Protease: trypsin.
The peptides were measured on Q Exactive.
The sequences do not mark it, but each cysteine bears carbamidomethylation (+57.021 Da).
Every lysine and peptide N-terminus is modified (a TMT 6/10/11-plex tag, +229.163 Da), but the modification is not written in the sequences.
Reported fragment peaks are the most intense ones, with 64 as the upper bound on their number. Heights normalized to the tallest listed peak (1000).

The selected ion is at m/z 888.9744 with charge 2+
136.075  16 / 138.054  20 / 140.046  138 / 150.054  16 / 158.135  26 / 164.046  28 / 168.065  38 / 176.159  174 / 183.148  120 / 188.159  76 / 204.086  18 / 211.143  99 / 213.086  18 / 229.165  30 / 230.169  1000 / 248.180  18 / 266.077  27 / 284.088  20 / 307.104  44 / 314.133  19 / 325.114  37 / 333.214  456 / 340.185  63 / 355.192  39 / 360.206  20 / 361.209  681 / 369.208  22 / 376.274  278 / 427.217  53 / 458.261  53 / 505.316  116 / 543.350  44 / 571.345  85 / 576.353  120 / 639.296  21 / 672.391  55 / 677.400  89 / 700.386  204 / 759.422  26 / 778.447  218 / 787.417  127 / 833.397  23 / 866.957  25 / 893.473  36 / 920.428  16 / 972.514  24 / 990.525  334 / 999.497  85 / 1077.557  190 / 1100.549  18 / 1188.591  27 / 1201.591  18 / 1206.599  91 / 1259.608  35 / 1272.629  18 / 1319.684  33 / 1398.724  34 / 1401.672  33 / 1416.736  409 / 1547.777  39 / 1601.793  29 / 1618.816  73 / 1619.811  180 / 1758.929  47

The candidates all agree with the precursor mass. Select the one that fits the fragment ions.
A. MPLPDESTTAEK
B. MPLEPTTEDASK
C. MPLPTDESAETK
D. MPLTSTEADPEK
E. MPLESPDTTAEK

E, namely MPLESPDTTAEK. How many b and y ions does each candidate match? 16 for A, 10 for B, 11 for C, 12 for D and 21 for E.

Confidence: 99%
Peak assignments:
* 376.274 = y1
* 505.316 = y2
* 576.353 = y3
* 677.400 = y4
* 778.447 = y5
* 893.473 = y6
* 990.525 = y7
* 1077.557 = y8
* 1206.599 = y9
* 1319.684 = y10
* 1416.736 = y11
* 361.209 = b1
* 458.261 = b2
* 571.345 = b3
* 700.386 = b4
* 787.417 = b5
* 999.497 = b7
* 1100.549 = b8
* 1201.591 = b9
* 1272.629 = b10
* 1401.672 = b11
* 972.514 = y7-H2O
* 1188.591 = y9-H2O
* 1398.724 = y11-H2O
* 333.214 = a1
* 543.350 = a3
* 672.391 = a4
* 759.422 = a5
* 183.148 = internal PL-CO
* 211.143 = internal PL
* 213.086 = internal PD
* 314.133 = internal ESP
* 340.185 = internal PLE
* 427.217 = internal PLES
* 639.296 = internal PLESPD
* 230.169 = whole tag